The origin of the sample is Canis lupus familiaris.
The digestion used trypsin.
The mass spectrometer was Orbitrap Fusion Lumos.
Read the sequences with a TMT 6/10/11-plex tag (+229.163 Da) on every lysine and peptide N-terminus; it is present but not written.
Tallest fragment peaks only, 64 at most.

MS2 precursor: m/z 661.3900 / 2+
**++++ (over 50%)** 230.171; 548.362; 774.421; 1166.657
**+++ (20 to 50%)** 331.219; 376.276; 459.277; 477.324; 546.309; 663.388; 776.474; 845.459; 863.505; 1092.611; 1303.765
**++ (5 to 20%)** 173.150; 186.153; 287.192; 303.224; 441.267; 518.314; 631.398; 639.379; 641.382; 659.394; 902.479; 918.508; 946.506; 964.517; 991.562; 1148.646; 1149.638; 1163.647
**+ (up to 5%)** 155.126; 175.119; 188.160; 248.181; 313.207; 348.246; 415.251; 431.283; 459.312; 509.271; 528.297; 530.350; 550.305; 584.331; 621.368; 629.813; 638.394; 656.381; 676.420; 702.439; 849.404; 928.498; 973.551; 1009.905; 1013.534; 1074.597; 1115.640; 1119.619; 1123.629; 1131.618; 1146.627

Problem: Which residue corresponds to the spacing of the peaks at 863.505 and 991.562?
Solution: Gap 128.057: glutamine (Q), residue mass 128.059.

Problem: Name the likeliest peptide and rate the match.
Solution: TQSLDATK 0.99

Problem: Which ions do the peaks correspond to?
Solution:
376.276  y1 +K
477.324  y2 +T
548.362  y3 +A
663.388  y4 +D
776.474  y5 +L
863.505  y6 +S
991.562  y7 +Q
331.219  b1 +T
459.277  b2 +Q
546.309  b3 +S
659.394  b4 +L
774.421  b5 +D
845.459  b6 +A
946.506  b7 +T
459.312  y2-H2O
530.350  y3-H2O
973.551  y7-H2O
441.267  b2-H2O
528.297  b3-H2O
641.382  b4-H2O
928.498  b7-H2O
303.224  a1
431.283  a2
518.314  a3
631.398  a4
918.508  a7
230.171  intact tag

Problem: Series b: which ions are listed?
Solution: b1, b2, b3, b4, b5, b6 and b7.

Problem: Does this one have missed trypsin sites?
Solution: No site was missed.

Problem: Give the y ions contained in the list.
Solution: y1, y2, y3, y4, y5, y6 and y7.

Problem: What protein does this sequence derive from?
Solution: CD2-associated protein (CD2AP, A0A8P0N565), residues 268 to 275; it is shared, with other genes numbering 3.